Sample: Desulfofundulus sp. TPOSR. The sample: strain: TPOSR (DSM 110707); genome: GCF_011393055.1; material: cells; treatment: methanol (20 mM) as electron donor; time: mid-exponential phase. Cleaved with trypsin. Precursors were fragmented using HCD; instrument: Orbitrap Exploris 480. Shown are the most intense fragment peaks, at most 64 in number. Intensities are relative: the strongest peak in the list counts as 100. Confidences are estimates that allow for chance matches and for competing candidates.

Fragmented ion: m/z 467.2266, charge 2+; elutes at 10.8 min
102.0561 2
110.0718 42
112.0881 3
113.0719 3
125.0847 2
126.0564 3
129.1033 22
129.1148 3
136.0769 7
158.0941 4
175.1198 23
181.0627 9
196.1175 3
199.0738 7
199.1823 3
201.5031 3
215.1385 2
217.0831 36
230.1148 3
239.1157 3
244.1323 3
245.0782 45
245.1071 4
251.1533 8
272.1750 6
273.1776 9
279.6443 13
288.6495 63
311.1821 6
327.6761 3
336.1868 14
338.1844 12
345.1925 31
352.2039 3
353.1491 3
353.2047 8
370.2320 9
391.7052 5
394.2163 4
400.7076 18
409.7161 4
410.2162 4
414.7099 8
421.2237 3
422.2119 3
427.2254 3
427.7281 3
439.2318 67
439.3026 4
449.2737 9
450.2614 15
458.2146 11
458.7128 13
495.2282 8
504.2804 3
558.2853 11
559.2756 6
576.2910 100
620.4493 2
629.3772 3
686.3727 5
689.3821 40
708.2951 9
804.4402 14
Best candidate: DELHTYR [confident]
PTMs: none
Elemental formula: C40H60N12O14
Calculated mass: 932.4352 Da
Matched intensity: 72%
Cleavages seen: 6 of 6
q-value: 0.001
Protein match: DEAD/DEAH box helicase (GFC01_00860, A0A6N7INE7)
Order not fixed by the main ion series: none
Assigned peaks:
Imm-E: 102.0561
Imm-H: 110.0718
Imm-R-NH3: 112.0881
Imm-R: 129.1148
Imm-Y: 136.0769
y_1-NH3: 158.0941
y_1: 175.1198
a_2: 217.0831
int HT: 239.1157
b_2: 245.0782
int LH: 251.1533
y_4-H2O 2+: 279.6443
y_4 2+: 288.6495
y_5-H2O 2+: 336.1868
y_2: 338.1844
y_5 2+: 345.1925
y_6-H2O 2+: 400.7076
y_6 2+: 409.7161
y_6 2+ isotope: 410.2162
y_3-H2O: 421.2237
y_3: 439.2318
p-NH3 2+: 458.7128
b_4: 495.2282
y_4-H2O: 558.2853
y_4: 576.2910
y_5: 689.3821